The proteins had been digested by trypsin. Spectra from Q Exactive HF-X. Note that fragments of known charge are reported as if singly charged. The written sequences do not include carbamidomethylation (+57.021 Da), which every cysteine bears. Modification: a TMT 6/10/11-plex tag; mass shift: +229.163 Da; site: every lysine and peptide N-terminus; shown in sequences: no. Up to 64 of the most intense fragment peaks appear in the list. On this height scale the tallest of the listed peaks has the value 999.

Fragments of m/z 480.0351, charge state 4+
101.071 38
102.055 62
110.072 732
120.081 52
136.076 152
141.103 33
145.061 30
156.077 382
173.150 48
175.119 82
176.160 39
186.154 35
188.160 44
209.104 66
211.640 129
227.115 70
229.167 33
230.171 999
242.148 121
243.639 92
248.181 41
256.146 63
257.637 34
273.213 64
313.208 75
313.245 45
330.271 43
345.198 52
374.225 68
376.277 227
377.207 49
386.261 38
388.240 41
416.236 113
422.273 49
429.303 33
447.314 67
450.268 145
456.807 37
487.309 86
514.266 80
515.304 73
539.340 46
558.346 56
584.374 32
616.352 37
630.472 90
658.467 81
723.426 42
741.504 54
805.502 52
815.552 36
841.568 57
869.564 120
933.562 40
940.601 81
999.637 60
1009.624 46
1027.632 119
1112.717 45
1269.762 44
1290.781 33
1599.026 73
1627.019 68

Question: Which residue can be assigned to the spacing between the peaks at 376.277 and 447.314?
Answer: Measured gap 71.037 versus residue mass 71.037: a match to alanine (A).

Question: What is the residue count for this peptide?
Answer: 11 amino acid residues.

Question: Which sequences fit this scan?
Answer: M[+15.9949]HLAGKTEQAK - 99%

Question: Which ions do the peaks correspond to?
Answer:
ion	m/z
y1	376.277
y2	447.314
y8	1290.781
b1	377.207
b2	514.266
b2(2+)	257.637
y2-18	429.303
y3-17	558.346
b2-64	450.268
imm Q	101.071
imm E	102.055
imm H	110.072
cleaved tag	230.171

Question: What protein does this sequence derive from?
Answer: 28 kDa heat- and acid-stable phosphoprotein (PDAP1, Q13442), residues 127 to 137.

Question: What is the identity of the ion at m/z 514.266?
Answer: At m/z 514.266 the ion is b2, which denotes the first 2 residues (MH), charge 1+.

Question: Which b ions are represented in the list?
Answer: b1 and b2.